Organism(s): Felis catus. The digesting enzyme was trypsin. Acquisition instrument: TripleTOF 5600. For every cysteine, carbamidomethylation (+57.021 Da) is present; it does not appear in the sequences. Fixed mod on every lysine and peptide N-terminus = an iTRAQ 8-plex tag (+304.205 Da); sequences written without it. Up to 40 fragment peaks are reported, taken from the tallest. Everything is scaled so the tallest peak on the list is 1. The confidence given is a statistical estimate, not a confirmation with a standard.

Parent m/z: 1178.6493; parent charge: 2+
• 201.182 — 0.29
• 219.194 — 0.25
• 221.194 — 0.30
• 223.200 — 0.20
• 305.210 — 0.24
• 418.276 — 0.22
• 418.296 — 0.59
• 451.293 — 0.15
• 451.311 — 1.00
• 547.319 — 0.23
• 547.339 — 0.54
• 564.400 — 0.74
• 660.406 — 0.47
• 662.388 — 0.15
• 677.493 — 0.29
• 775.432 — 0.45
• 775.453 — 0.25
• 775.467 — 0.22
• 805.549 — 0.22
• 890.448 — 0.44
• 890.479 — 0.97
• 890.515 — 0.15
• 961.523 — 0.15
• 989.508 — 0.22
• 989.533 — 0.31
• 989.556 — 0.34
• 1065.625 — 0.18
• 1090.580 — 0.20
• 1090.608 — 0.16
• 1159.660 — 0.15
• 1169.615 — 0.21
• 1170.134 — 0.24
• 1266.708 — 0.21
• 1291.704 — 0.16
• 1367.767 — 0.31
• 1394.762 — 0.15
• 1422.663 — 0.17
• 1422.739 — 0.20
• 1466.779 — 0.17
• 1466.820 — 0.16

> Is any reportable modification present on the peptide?
None.

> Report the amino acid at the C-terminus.
Lysine, symbol K.

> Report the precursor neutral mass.
Evaluating 2 × (m/z − 1.00728) gives 2355.284 Da.

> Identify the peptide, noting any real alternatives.
LELDDVTSNMEQIIK (99%)

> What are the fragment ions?
451.311 is y1, 564.400 is y2, 677.493 is y3, 805.549 is y4, 1065.625 is y6, 1266.708 is y8, 1367.767 is y9, 1466.820 is y10, 418.296 is b1, 547.339 is b2, 775.453 is b4, 890.479 is b5, 989.556 is b6, 1090.580 is b7, 1170.134 is p-NH3^2+, 305.210 is cleaved tag

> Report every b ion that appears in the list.
b1, b2, b4, b5, b6 and b7.

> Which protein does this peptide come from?
Myosin-7 (MYH7, A0ABI7YM36), residues 1226 to 1240.

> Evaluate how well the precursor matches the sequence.
The deviation from the calculated m/z of 1178.6481 is +1.0 ppm.